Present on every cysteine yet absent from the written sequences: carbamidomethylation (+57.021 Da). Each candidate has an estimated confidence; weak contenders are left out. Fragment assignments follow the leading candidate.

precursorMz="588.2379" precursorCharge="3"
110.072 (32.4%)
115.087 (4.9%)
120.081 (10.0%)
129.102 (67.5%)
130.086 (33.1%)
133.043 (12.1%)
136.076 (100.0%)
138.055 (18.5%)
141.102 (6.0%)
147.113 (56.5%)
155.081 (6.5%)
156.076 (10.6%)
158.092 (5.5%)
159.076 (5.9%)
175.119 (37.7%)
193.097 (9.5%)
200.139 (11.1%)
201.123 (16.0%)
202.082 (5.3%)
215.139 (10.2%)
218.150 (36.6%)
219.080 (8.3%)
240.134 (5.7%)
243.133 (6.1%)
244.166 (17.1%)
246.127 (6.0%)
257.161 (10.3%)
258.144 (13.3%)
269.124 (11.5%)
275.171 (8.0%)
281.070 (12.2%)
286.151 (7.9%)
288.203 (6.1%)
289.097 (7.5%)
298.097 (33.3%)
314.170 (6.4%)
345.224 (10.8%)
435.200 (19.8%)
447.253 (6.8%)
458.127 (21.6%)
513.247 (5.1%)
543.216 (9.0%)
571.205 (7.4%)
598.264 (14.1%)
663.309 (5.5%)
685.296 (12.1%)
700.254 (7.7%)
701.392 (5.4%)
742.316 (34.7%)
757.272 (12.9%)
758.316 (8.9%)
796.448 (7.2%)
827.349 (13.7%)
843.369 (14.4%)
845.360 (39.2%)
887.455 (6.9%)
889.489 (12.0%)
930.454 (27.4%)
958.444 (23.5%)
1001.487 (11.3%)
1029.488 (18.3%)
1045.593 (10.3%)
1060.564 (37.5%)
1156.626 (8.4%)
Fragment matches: 147.113 = y(1)+, 275.171 = y(2)+, 435.200 = y(3)+, 598.264 = y(4)+, 685.296 = y(5)+, 742.316 = y(6)+, 843.369 = y(7)+, 298.097 = b(2)+, 458.127 = b(3)+, 571.205 = b(4)+, 700.254 = b(5)+, 757.272 = b(6)+, 129.102 = y(1)-H2O+, 130.086 = y(1)-NH3+, 257.161 = y(2)-H2O+, 258.144 = y(2)-NH3+, 133.043 = a(1)+, 543.216 = a(4)+, 159.076 = internal TG, 215.139 = internal LE-CO, 243.133 = internal LE, 289.097 = internal CQ, 110.072 = immonium H, 136.076 = immonium Y
Matches: {"CHCLEGYTGSYCQK": "very high"}
Formula: C72H107N21O25S3 | Share of listed intensity explained: 52%

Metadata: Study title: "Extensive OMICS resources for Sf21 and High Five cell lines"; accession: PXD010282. Species in the dataset: Spodoptera frugiperda and Trichoplusia ni. Proteins were cut into peptides with trypsin. Processing: isotope clusters collapsed and converted to charge 1; other peaks left as measured.